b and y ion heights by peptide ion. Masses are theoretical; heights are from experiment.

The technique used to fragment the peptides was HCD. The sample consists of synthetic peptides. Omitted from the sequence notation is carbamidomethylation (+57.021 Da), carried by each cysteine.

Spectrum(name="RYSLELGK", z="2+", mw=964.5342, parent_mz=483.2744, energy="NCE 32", msms=[(649.33,1000,"b5"),(204.13,554,"y2"),(819.44,302,"b7"),(762.41,288,"b6"),(147.11,282,"y1"),(317.22,243,"y3"),(520.29,164,"b4"),(407.20,41,"b3"),(446.26,28,"y4"),(809.44,21,"y7"),(320.17,16,"b2"),(646.38,15,"y6"),(325.17,13,"b5²⁺"),(559.34,9,"y5")])

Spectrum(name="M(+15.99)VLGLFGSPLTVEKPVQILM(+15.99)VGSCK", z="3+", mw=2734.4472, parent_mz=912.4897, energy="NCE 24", msms=[(1188.64,1000,"y22²⁺"),(360.20,958,"b3"),(247.11,894,"b2"),(1103.58,853,"y20²⁺"),(1030.05,803,"y19²⁺"),(1245.18,655,"y23²⁺"),(958.02,364,"y17²⁺"),(530.30,344,"b5"),(417.22,283,"b4"),(1160.13,226,"y21²⁺"),(1001.54,204,"y18²⁺"),(677.37,171,"b6"),(1247.65,166,"y11"),(1031.56,100,"b10"),(451.20,97,"y4"),(821.42,79,"b8"),(734.39,71,"b7"),(852.95,50,"y15²⁺"),(810.38,45,"y7"),(550.27,44,"y5"),(688.38,41,"y12²⁺"),(923.47,38,"y8"),(394.18,37,"y3"),(1051.53,35,"y9"),(624.33,35,"y11²⁺"),(1375.74,34,"y12"),(1504.79,33,"y13"),(752.90,32,"y13²⁺"),(1294.71,32,"y24²⁺"),(697.30,28,"y6"),(793.44,21,"b15²⁺"),(147.11,21,"y1"),(462.24,20,"y8²⁺")])

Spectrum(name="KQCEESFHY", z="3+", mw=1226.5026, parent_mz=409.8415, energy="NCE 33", msms=[(319.14,1000,"y2"),(182.08,415,"y1"),(553.24,343,"y4"),(417.19,270,"b3"),(546.23,199,"b4"),(466.21,181,"y3"),(257.16,99,"b2"),(682.28,73,"y5"),(277.12,40,"y4²⁺")])